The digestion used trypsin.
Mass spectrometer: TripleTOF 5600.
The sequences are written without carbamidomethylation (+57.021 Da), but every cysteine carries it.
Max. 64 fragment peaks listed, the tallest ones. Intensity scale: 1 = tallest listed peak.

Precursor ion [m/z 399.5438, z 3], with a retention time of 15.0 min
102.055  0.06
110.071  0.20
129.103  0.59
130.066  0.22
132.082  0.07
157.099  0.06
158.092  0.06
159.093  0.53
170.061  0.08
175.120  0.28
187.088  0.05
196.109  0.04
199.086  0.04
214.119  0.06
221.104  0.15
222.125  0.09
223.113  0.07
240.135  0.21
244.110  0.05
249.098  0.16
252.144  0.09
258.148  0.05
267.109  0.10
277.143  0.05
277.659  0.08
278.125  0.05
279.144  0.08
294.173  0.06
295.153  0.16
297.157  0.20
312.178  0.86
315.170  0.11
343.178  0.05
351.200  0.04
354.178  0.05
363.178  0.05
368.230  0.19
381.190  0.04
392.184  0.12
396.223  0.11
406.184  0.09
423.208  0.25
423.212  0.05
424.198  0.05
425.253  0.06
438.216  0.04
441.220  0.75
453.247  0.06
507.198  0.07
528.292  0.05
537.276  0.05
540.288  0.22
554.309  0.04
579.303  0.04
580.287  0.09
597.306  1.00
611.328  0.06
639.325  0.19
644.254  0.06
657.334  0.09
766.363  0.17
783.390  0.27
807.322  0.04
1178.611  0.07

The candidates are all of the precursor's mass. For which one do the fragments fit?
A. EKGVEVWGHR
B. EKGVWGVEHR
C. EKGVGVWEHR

B, sequence EKGVWGVEHR. Totals of matched b and y ions: 5 for A, 9 for B and 6 for C.

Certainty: 0.99
Peak annotations: a(1) (102.06), immonium H (110.07), internal GV-CO (129.10), internal GV (157.10), y(1)-NH3 (158.09), immonium W (159.09), y(1) (175.12), b(2)-H2O (240.14), internal WG (244.11), internal EH-H2O (249.10), b(2) (258.15), internal EH (267.11), y(2)-NH3 (295.15), b(3)-H2O (297.16), y(2) (312.18), b(3) (315.17), internal GVW (343.18), b(4)-H2O (396.22), y(3)-H2O (423.21), y(3)-NH3 (424.20), y(3) (441.22), y(4) (540.29), y(5)-H2O (579.30), y(5)-NH3 (580.29), y(5) (597.31), b(6)-H2O (639.33), b(6) (657.33), y(6)-NH3 (766.36), y(6) (783.39)